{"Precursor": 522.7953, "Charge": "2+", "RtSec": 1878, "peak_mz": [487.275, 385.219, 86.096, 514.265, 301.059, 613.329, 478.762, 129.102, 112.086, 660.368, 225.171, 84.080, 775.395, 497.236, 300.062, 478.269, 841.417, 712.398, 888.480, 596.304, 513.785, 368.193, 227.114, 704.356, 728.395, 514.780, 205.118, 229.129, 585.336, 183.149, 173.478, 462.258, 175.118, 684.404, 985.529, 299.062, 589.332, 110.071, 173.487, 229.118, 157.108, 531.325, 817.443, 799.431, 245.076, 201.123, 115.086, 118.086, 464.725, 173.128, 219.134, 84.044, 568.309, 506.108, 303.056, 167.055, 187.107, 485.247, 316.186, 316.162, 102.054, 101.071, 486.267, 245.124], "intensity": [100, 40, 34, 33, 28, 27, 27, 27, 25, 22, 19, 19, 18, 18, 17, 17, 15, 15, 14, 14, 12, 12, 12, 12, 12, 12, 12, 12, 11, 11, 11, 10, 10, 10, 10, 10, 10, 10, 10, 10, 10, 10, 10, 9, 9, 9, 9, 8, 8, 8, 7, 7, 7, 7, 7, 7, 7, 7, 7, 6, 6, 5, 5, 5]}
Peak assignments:
531.325: y(5)
660.368: y(6)
775.395: y(7)
888.480: y(8)
385.219: b(3)
514.265: b(4)
613.329: b(5)
712.398: b(6)
799.431: b(7)
478.269: b(8)++
229.129: y(2)-NH3
316.162: y(3)-NH3
368.193: b(3)-NH3
497.236: b(4)-NH3
596.304: b(5)-NH3
486.267: a(4)
585.336: a(5)
684.404: a(6)
513.785: prec-H2O++
84.044: immonium E-H2O
86.096: immonium L/I
102.054: immonium E
112.086: immonium R-NH3
Peptide call: RIDEVVSRA
Chance of being right: 99%
Modified residues: none | Formula: C43H77N15O15 | Intensity explained: 41% | Backbone bonds with an ion: 8 of 8 | Neutral mass: 1043.576 Da

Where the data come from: Taxon: Homo sapiens. The sample: run type: fraction series; strain: SK-N-MC expressing HLA-A*02:01; material: cells; health: Ewing sarcoma; treatment: interferon gamma; dose: 100 IU/mL; time: 24 h; extract: HLA class I peptides (bb7.2 immunoprecipitation); fraction: 1. The peptides went into the measurement without being digested by a protease. Mass spectrometer: Orbitrap Fusion. Fragmentation method: HCD.